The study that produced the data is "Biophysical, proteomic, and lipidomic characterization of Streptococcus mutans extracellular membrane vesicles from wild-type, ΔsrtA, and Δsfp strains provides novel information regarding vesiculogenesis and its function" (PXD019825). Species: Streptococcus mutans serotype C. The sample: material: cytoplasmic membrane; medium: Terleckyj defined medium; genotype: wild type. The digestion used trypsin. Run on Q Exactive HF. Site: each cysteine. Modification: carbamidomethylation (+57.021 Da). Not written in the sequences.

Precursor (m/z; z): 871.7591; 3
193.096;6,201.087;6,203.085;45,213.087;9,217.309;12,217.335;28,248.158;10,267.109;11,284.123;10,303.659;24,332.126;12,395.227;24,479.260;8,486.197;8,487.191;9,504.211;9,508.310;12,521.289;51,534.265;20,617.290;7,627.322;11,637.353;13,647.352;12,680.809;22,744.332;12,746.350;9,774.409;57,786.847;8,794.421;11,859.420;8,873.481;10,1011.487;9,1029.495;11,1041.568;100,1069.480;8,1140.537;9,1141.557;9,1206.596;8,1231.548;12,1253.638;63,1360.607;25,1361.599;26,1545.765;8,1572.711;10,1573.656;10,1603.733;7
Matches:
  MAETALKEHGYEPDPAVHEIFTK (99%)
Modified residues: none
Calculated monoisotopic mass: 2612.2581 Da
Intensity explained: 80%
Residues the ladder does not order: M1-A2, T4-A5, K7-H9, P13-D14, P15-A16, T22-K23
Interpreted peaks:
- 201.087: int. AE
- 203.085: b2
- 213.087: int. PD
- 248.158: y2
- 267.109: int. EH
- 284.123: int. DPA
- 332.126: b3
- 395.227: y3
- 479.260: int. VHEI
- 486.197: b5-H2O
- 487.191: int. EHGY
- 504.211: b5
- 508.310: y4
- 521.289: y9^2
- 534.265: int. PAVHE
- 617.290: b6
- 627.322: y11^2
- 637.353: y5
- 647.352: int. PAVHEI
- 680.809: b12^2
- 774.409: y6
- 786.847: b14^2
- 873.481: y7
- 1011.487: b9
- 1041.568: y9
- 1141.557: y20^2
- 1231.548: b11
- 1253.638: y11
- 1360.607: b12
- 1361.599: b12 13C
- 1545.765: y13
- 1572.711: b14